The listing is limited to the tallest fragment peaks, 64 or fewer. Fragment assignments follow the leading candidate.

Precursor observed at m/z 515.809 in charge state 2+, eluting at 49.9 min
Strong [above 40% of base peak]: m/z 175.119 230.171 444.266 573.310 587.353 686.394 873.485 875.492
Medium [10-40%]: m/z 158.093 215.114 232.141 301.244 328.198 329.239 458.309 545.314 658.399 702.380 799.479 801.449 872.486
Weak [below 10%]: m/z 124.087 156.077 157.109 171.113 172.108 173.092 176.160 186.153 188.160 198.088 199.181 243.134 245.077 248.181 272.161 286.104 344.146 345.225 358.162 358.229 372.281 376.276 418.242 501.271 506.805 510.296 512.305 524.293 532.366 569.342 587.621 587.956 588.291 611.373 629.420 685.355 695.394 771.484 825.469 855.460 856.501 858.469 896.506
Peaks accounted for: 157.109 is y1-H2O, 158.093 is y1-NH3, 171.113 is internal IG, 175.119 is y1, 215.114 is y2-NH3, 230.171 is cleaved tag, 232.141 is y2, 243.134 is internal EI, 245.077 is internal DE, 301.244 is a1, 328.198 is y3-NH3, 329.239 is b1, 345.225 is y3, 358.162 is internal DEI, 444.266 is b2, 458.309 is y4, 506.805 is prec-H2O^2+, 545.314 is a3, 569.342 is y5-H2O, 573.310 is b3, 587.353 is y5, 658.399 is a4, 685.355 is y6-NH3, 686.394 is b4, 702.380 is y6, 771.484 is a5, 799.479 is b5, 856.501 is b6
Peptide: (+229.16)-VDEIIGR, 0.99
Modified residues: a TMT 6/10/11-plex tag on the N-terminus
Calculated mass: 1029.6021 Da
Intensity explained: 69%
Bond coverage: 6 of 6
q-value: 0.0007
Species: Drosophila melanogaster
Observed mass: 1029.603 Da

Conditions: Origin (species): Drosophila melanogaster. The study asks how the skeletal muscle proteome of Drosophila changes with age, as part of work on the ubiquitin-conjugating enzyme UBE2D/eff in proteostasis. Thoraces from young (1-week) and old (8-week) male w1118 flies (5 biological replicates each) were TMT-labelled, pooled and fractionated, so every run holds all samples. Conditions of this sample: run type: fraction series; strain: w1118; material: thorax (skeletal muscle), male; mixed conditions: age 1 week and 8 weeks; fraction: 15. Proteins were subjected to digestion with trypsin. Peptides were fragmented with HCD and the spectra were recorded on Orbitrap Fusion.